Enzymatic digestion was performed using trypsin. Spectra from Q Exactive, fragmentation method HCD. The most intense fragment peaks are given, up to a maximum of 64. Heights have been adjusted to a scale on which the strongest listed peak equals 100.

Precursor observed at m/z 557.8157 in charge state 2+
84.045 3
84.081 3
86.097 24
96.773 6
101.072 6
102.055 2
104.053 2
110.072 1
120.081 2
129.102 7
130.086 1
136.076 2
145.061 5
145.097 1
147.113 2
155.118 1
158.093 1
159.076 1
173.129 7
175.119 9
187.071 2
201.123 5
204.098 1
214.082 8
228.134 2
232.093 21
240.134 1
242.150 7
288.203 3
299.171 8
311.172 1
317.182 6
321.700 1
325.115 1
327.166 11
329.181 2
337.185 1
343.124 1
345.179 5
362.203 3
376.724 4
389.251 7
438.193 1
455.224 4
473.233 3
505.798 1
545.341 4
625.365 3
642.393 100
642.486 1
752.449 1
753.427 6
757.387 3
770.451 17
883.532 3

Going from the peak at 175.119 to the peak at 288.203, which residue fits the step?
gap=113.084; residue=leucine or isoleucine (L/I); residue mass=113.084

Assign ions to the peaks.
y1 = 175.119, y2 = 288.203, y3 = 389.251, y5 = 545.341, y6 = 642.393, y6++ = 321.700, y7 = 770.451, y8 = 883.532, b2 = 145.061, b3 = 232.093, b4 = 345.179, b5 = 473.233, y1-NH3 = 158.093, y6-NH3 = 625.365, y7-NH3 = 753.427, y7-H2O++ = 376.724, b3-H2O = 214.082, b4-H2O = 327.166, b5-H2O = 455.224, a3 = 204.098, a4 = 317.182, SL-CO internal = 173.129, SL internal = 201.123, LQ internal = 242.150, SLQ-H2O internal = 311.172, SLQ internal = 329.181, imm. Q-NH3 = 84.045, imm. L/I = 86.097, imm. Q = 101.072

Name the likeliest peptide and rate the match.
SGSLQPGVTLR
Probability correct: 99%